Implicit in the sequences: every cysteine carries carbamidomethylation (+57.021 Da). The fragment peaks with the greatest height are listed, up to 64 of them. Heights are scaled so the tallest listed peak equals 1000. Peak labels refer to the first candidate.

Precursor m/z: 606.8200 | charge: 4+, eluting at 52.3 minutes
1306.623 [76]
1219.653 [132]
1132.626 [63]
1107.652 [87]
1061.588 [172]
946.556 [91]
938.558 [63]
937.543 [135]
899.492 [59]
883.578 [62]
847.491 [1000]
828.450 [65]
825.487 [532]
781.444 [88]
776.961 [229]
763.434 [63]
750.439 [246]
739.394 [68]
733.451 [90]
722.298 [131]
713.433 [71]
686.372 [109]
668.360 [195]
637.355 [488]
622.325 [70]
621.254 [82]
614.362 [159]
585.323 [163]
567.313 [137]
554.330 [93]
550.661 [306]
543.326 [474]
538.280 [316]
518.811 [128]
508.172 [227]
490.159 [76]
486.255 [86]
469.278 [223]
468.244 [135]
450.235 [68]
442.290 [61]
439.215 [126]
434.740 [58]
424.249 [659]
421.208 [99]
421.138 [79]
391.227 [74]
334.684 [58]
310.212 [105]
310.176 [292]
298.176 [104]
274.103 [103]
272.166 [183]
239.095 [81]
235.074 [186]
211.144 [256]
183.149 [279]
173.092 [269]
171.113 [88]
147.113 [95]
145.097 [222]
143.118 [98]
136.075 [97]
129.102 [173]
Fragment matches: [(129.102, "y1-H2O"), (136.075, "Y immonium"), (145.097, "a2"), (147.113, "y1"), (173.092, "b2"), (183.149, "internal-PL-CO"), (211.144, "internal-PL"), (235.074, "internal-SM(+15.99)"), (274.103, "internal-SAD"), (298.176, "internal-PLS"), (310.176, "y2"), (310.212, "internal-VPL"), (421.138, "internal-M(+15.99)SAD"), (421.208, "y3-H2O"), (424.249, "y7++"), (439.215, "y3"), (486.255, "internal-PLSST"), (585.323, "internal-PLSSTV"), (637.355, "y5"), (739.394, "b8-H2O"), (750.439, "y6"), (847.491, "y7"), (946.556, "y8"), (1061.588, "y9"), (1132.626, "y10"), (1219.653, "y11")]
Proposed peptide: ATPLSSTVTLSM(+15.99)SADVPLVVEYK (0.99)
Bond coverage: 11 of 22
Protein match: Proliferating cell nuclear antigen (PCNA, P12004)
Residues: 218-240
Protein's organism: Homo sapiens
Precursor neutral mass: 2423.251 Da

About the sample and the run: The biological material was derived from Homo sapiens. The peptides come from proteins digested with trypsin. Peptides were fragmented with HCD.